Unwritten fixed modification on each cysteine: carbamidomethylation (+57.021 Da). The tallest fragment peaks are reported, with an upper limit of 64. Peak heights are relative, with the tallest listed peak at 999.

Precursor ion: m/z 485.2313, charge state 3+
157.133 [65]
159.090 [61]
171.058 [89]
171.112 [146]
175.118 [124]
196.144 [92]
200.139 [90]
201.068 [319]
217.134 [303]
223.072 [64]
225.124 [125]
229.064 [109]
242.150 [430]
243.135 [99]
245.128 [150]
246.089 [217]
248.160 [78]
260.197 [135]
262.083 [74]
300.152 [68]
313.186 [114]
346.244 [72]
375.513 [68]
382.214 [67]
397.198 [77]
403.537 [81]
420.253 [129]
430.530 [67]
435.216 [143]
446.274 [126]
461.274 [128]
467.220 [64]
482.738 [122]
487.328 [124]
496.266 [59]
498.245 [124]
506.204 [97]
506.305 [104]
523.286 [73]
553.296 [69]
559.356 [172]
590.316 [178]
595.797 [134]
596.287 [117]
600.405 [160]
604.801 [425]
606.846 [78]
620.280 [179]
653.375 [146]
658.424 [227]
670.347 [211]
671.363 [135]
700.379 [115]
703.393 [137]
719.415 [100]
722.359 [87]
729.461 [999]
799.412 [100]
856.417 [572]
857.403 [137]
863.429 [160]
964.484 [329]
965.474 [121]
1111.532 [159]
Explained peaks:
  229.064 b2-NH3
  246.089 b2
  346.244 y3
  403.537 y10³⁺
  461.274 y4
  482.738 y8²⁺
  506.204 int(PFTC)
  590.316 y5
  595.797 y10-H2O²⁺
  596.287 y10-NH3²⁺
  604.801 y10²⁺
  703.393 y6
  863.429 y7
  964.484 y8
  1111.532 y9
Proposed peptide: MNPFTCLEDAKK (0.99)
PTMs: only the fixed ones | Chemical formula: C62H100N16O20S2 | Precursor error: -1.4 ppm | Matched intensity: 25%

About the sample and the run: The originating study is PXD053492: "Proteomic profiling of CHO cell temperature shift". The sample material stems from Cricetulus griseus. Experimental condition: strain: CHO-K1 (monoclonal antibody producing); material: cells; medium: SFM-II; treatment: temperature shift to 31 °C. Digested with trypsin. Acquisition: HCD on Orbitrap Eclipse.